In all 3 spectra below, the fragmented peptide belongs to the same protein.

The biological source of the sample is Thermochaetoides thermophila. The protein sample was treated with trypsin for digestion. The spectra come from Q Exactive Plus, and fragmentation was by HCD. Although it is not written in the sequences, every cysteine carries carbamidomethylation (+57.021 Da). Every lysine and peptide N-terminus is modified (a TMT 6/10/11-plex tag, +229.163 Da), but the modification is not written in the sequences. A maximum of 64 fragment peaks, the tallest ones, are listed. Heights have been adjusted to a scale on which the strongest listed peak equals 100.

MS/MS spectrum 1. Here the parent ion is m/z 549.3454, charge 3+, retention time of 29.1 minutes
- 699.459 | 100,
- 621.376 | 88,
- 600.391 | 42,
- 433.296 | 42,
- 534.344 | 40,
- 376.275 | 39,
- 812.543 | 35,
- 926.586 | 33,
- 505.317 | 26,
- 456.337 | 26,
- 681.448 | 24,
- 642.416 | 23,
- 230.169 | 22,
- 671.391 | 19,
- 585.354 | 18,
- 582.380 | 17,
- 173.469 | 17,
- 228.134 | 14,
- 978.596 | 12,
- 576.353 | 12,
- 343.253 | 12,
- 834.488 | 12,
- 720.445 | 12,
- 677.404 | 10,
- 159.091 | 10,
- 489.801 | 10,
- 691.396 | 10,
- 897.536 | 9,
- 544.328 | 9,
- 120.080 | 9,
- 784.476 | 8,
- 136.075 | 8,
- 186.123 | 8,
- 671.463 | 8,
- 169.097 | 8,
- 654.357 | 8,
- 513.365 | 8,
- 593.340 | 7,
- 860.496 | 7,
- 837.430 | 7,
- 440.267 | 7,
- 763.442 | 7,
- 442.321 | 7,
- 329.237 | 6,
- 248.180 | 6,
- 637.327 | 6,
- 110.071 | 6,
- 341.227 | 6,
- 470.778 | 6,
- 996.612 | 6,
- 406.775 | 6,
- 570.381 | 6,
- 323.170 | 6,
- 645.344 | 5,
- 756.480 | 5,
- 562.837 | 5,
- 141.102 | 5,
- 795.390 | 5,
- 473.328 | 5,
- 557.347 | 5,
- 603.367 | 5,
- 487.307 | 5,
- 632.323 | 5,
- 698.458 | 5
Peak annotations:
- 376.275: y1 +K
- 433.296: y2 +G
- 534.344: y3 +T
- 621.376: y4 +S
- 720.445: y5 +V
- 834.488: y6 +N
- 329.237: b1 +V
- 442.321: b2 +L
- 600.391: b4 +AS
- 699.459: b5 +V
- 812.543: b6 +I
- 926.586: b7 +N
- 603.367: y4-H2O
- 582.380: b4-H2O
- 681.448: b5-H2O
- 671.463: a5
- 228.134: IN internal
- 230.169: intact tag
Peptide call: VLASVINVSTGK - near certain

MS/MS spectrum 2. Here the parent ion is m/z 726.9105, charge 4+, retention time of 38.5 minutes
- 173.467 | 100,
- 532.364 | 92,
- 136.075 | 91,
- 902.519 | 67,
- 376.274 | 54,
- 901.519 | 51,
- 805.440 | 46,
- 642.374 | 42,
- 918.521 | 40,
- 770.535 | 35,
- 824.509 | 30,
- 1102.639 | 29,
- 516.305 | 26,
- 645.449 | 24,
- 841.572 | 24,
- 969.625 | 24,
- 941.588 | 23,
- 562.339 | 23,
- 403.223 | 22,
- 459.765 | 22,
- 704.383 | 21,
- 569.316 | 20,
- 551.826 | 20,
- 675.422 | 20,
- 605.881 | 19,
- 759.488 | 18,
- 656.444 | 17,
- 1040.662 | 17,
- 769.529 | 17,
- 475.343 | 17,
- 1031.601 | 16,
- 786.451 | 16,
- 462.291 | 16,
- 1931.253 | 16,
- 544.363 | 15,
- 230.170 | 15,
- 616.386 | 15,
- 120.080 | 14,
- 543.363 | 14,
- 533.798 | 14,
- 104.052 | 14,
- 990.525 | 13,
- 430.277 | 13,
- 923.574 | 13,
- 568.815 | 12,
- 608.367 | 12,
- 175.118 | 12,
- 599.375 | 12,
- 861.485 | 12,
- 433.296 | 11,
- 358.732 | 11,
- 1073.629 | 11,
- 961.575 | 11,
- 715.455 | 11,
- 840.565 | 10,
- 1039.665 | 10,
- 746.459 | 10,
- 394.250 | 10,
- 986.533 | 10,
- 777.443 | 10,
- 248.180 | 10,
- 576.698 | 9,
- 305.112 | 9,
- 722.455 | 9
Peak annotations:
- 376.274: y1 +K
- 475.343: y2 +V
- 532.364: y3 +G
- 645.449: y4 +L
- 759.488: y5 +N
- 961.575: y7 +AM
- 642.374: b4
- 805.440: b5 +Y
- 918.521: b6 +L
- 1031.601: b7 +L
- 1102.639: b8 +A
- 777.443: a5
- 104.052: Imm-M
- 136.075: Imm-Y
- 230.170: intact tag
Peptide call: LANNYLLAIENIATAEAMNLGVK - near certain

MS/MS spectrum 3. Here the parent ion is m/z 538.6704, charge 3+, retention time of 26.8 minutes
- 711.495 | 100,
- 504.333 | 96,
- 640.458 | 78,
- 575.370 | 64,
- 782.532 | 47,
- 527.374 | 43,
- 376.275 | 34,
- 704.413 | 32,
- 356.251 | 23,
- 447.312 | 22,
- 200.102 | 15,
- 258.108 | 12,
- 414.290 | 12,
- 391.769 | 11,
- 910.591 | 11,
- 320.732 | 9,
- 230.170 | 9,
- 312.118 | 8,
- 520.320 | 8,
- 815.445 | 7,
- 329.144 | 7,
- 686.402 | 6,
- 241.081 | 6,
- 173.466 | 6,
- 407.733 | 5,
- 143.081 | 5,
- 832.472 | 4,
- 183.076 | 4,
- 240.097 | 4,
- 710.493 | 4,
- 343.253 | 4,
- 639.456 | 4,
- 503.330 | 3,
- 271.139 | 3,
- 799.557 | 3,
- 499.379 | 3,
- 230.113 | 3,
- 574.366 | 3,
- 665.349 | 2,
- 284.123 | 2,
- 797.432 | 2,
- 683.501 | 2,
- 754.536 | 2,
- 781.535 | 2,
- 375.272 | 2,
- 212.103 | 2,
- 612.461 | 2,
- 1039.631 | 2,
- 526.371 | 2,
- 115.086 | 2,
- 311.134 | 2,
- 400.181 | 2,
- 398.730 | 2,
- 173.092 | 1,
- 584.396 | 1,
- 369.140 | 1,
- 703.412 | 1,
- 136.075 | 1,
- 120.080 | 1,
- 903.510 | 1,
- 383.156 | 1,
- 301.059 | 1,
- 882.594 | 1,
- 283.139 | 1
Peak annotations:
- 376.275: y1 +K
- 447.312: y2 +A
- 504.333: y3 +G
- 575.370: y4 +A
- 704.413: y5 +E
- 832.472: y6 +Q
- 903.510: y7 +A
- 343.253: b1 +L
- 414.290: b2 +A
- 527.374: b3 +I
- 640.458: b4 +L
- 711.495: b5 +A
- 782.532: b6 +A
- 910.591: b7 +Q
- 1039.631: b8 +E
- 686.402: y5-H2O
- 815.445: y6-NH3
- 407.733: y6-H2O++
- 499.379: a3
- 612.461: a4
- 683.501: a5
- 754.536: a6
- 882.594: a7
- 115.086: AA-CO internal
- 143.081: AA internal
- 200.102: AQ internal
- 230.113: QE-CO internal
- 240.097: QE-H2O internal
- 258.108: QE internal
- 271.139: AAQ internal
- 311.134: AQE-H2O internal
- 329.144: AQE internal
- 400.181: AAQE internal
- 230.170: intact tag
Peptide call: LAILAAQEAGAK - near certain

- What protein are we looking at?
  3-hydroxyisobutyrate dehydrogenase (CTHT_0036890, G0S7M8, Chaetomium thermophilum).

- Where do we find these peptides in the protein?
  LANNYLLAIENIATAEAMNLGVK (213-235), VLASVINVSTGK (242-253), LAILAAQEAGAK (291-302).

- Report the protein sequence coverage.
  Together they cover 47 out of 338 residues (14%).